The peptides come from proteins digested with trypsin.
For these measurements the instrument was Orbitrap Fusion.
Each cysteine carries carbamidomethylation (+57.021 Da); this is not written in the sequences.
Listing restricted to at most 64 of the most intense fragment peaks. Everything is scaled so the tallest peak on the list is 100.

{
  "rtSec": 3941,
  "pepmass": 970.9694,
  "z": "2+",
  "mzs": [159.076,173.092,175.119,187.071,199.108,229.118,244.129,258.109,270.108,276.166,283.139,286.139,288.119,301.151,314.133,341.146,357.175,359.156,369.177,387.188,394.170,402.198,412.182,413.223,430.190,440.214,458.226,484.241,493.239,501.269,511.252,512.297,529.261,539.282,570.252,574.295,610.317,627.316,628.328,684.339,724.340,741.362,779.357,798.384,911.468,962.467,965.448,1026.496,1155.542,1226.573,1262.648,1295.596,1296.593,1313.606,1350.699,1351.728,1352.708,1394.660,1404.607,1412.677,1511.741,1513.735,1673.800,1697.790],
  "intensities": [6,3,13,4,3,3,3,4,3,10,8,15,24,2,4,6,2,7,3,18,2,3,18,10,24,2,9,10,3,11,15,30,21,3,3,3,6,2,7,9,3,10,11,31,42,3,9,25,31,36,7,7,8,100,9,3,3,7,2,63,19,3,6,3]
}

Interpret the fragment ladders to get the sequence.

Neutral mass 1939.924 Da (precursor m/z 970.9694, 2+).

y-ion ladder, read starting at the C-terminus, from H2O plus a proton (19.018):
y1 175.119: +156.101 = R
y2 276.166: +101.047 = T
y3 413.223: +137.057 = H
y4 512.297: +99.074 = V
y5 627.316: +115.019 = D
y6 684.339: +57.023 = G
y7 741.362: +57.023 = G
y8 798.384: +57.022 = G
y9 911.468: +113.084 = L/I
y10 1026.496: +115.028 = D
y11 1155.542: +129.046 = E
y12 1226.573: +71.031 = A
y13 1313.606: +87.033 = S
y14 1412.677: +99.071 = V
y15 1511.741: +99.064 = V
y17 1697.790: +186.049 = tentatively A + D, or E + G, order unknown
End of the y ladder to MH+: 243.14 = tentatively D + K, or R + S, order unknown

b ions: N-terminus first, starting mass one proton (1.007):
b? 244.129: +243.122 = tentatively D + K, or R + S, order unknown
b? 301.151: +57.022 = G
b? 430.190: +129.039 = E
b? 529.261: +99.071 = V
b? 628.328: +99.067 = V

Putting the steps together: <gap 243.122>GEVVSAEDLGGGDVHTR. This is not a full sequence. Leu and Ile weigh the same, so both are written L.

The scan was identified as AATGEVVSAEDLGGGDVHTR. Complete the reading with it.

Gap 243.122 -> AAT (243.122)
Its calculated mass is 1939.924 Da, and the precursor gives 1939.924.

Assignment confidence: 0.99
Assigned peaks:
ion	m/z
internal TG	159.076
internal AT	173.092
y1+	175.119
internal GE	187.071
internal EV	229.118
b3+	244.129
internal TGE-H2O	270.108
y2+	276.166
b4-H2O+	283.139
internal GEV	286.139
internal TGE	288.119
b4+	301.151
internal ATGE	359.156
internal TGEV	387.188
a5+	402.198
b5-H2O+	412.182
y3+	413.223
b5+	430.190
a6+	501.269
b6-H2O+	511.252
y4+	512.297
b6+	529.261
b7-H2O+	610.317
y5+	627.316
b7+	628.328
y6+	684.339
y7-NH3+	724.340
y7+	741.362
y8+	798.384
y9+	911.468
y10+	1026.496
y11+	1155.542
y12+	1226.573
y13-H2O+	1295.596
b15-H2O+	1296.593
y13+	1313.606
y14-H2O+	1394.660
y14+	1412.677
y15+	1511.741
y17+	1697.790